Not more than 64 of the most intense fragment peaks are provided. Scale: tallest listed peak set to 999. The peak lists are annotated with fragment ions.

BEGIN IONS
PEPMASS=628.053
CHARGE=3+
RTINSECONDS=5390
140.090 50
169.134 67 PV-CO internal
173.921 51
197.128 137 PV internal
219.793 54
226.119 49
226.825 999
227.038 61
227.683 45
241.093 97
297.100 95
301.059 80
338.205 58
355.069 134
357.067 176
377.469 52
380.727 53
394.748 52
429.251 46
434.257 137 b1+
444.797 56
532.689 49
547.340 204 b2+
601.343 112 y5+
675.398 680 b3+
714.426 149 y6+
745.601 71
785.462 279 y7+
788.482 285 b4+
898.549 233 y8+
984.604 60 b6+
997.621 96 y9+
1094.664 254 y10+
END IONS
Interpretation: (tmtpro)-ELQIPVIALAQLNR [0.99]
Modified residues: a TMTpro tag on the N-terminus; Chemical formula: C79[13C]7H149N21[15N]2O23; Calculated mass: 1881.1372 Da; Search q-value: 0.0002; Source protein: Replicative DNA helicase (dnaB, Q6MRN7); Protein positions: 348-361; Protein's organism: Bdellovibrio bacteriovorus; Precursor neutral mass: 1881.137 Da; Order not shown by the fragments: A10-R14

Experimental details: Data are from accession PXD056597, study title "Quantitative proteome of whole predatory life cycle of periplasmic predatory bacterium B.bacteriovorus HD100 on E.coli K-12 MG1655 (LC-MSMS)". The sample is from Bdellovibrio bacteriovorus HD100. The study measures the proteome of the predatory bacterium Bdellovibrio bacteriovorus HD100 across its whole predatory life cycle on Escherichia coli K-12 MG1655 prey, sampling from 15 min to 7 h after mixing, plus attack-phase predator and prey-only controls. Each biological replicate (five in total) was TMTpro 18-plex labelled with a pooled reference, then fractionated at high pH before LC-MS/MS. Recorded for this sample: strain: HD100 and K-12 MG1655; material: cell pellet; genotype: wild type; medium: Ca/HEPES buffer. The digestion used trypsin. Acquisition instrument: Orbitrap Fusion Lumos.